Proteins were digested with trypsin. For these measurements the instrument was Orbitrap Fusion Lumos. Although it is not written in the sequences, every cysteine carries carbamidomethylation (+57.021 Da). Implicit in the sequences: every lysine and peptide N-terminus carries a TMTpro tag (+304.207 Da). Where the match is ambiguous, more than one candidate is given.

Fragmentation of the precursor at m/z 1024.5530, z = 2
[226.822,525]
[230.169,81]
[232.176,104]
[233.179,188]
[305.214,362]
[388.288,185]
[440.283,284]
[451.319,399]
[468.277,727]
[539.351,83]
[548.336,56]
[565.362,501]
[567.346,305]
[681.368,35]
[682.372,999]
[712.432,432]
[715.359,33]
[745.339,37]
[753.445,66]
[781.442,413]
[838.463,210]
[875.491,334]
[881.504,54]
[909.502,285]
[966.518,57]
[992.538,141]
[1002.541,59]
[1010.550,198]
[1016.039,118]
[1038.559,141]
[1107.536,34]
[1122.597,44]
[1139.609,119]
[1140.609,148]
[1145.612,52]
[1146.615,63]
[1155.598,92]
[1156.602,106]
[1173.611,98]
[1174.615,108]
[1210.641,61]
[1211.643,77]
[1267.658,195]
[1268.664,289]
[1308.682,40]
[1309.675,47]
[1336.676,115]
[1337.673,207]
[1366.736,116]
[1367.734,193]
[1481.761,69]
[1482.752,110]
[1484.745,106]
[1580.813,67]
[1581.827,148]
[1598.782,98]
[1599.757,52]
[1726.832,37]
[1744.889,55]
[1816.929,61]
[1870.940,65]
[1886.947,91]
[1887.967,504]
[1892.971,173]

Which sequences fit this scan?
{"YVDVGATYYFNK": "99%"}

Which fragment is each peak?
305.214 = tag ion, 440.283 = a1, 451.319 = y1, 468.277 = b1, 539.351 = a2, 548.336 = y2-NH3, 565.362 = y2, 567.346 = b2, 682.372 = b3, 712.432 = y3, 753.445 = a4, 781.442 = b4, 838.463 = b5, 875.491 = y4, 881.504 = a6, 909.502 = b6, 992.538 = b7-H2O, 1010.550 = b7, 1016.039 = p-NH3++, 1038.559 = y5, 1139.609 = y6, 1140.609 = y6 M+1, 1145.612 = a8, 1146.615 = a8 M+1, 1155.598 = b8-H2O, 1156.602 = b8-H2O M+1, 1173.611 = b8, 1174.615 = b8 M+1, 1210.641 = y7, 1211.643 = y7 M+1, 1267.658 = y8, 1268.664 = y8 M+1, 1308.682 = a9, 1309.675 = a9 M+1, 1336.676 = b9, 1366.736 = y9, 1367.734 = y9 M+1, 1481.761 = y10, 1482.752 = y10 M+1, 1580.813 = y11